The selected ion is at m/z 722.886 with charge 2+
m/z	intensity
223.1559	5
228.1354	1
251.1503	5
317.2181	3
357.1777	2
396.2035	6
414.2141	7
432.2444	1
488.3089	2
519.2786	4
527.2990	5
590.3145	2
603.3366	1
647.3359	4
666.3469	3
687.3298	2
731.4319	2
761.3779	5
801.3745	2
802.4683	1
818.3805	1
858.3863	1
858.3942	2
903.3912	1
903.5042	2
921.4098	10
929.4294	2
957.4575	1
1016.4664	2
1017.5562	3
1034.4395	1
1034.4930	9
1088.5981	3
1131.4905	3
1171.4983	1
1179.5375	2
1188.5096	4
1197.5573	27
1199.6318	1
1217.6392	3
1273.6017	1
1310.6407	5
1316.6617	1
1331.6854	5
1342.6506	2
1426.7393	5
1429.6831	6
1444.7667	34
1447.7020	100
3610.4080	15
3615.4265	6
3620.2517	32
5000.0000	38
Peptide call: LNEANTAKDVLEK (90%)
Calculated mass: 1443.7569 Da; Share of listed intensity explained: 16%; Bonds covered: 8 of 12; Precursor neutral mass: 1443.757 Da
Fragment assignments: 488.3089: y4, 603.3366: y5, 731.4319: y6, 802.4683: y7, 1017.5562: y9, 1088.5981: y10, 1217.6392: y11, 1331.6854: y12, 666.3469: y12(2+), 228.1354: b2, 357.1777: b3, 957.4575: b9, 1199.6318: y11-18, 1444.7667: prec

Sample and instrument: Source species: Adineta vaga. Bdelloid rotifer Adineta vaga was exposed to X-ray radiation and its soluble proteome was compared with non-irradiated animals at several times after irradiation. The aim was to find proteins induced by ionizing radiation, such as a horizontally acquired DNA ligase. Recorded for this sample: material: whole animal soluble protein extract. Protein digestion was performed with trypsin. Recorded on timsTOF Pro.